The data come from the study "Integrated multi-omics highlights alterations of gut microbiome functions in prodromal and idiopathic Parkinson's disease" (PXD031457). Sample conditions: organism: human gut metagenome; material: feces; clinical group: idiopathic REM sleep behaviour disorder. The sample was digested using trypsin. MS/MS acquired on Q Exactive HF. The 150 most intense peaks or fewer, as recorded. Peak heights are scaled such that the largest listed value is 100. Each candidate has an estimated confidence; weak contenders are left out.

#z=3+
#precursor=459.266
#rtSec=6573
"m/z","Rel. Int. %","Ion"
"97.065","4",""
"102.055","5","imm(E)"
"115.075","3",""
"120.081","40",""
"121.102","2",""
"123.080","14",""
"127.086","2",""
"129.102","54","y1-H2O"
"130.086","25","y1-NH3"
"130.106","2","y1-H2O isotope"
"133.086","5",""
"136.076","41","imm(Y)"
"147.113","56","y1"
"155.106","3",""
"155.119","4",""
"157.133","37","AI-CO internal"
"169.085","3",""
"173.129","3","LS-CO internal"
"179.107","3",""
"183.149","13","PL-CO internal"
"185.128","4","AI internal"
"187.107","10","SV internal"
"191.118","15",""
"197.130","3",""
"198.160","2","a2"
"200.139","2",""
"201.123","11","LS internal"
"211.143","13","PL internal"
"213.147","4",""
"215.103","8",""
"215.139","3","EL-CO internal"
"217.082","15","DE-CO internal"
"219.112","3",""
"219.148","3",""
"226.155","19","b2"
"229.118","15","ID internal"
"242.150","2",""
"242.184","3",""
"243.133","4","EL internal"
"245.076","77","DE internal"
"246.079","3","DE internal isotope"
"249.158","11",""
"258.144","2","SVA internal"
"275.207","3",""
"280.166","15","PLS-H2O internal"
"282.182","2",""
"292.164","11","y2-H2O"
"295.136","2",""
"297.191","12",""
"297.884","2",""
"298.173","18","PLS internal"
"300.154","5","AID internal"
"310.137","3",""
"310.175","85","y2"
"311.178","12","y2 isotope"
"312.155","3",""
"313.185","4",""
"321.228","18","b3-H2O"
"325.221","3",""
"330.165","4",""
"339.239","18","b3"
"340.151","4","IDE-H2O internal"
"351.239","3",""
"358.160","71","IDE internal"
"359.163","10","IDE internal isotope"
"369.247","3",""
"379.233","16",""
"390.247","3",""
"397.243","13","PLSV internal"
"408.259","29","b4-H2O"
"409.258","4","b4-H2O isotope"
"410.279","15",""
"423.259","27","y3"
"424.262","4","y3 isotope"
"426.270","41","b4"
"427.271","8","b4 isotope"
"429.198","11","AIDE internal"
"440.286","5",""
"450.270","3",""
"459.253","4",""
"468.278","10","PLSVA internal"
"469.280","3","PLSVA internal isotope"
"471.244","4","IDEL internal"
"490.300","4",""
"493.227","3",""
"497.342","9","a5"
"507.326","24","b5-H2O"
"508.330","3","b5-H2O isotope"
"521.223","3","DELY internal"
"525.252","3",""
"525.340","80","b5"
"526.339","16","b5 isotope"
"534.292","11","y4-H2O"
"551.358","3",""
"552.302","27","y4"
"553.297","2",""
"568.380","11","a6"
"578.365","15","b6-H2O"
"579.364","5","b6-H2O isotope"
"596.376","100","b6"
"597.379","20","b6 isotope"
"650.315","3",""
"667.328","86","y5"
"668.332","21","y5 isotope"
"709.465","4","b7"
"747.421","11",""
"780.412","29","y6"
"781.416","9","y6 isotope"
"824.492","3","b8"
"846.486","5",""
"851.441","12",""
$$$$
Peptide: KPLSVAIDELYK [0.99]
Modifications: none; Molecular formula: C64H106N14O19; Calculated monoisotopic mass: 1374.7759 Da; Share of listed intensity explained: 83%; Bonds covered: 10 of 11; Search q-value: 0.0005; Measured neutral mass: 1374.776 Da; Residues the ladder does not order: K1-P2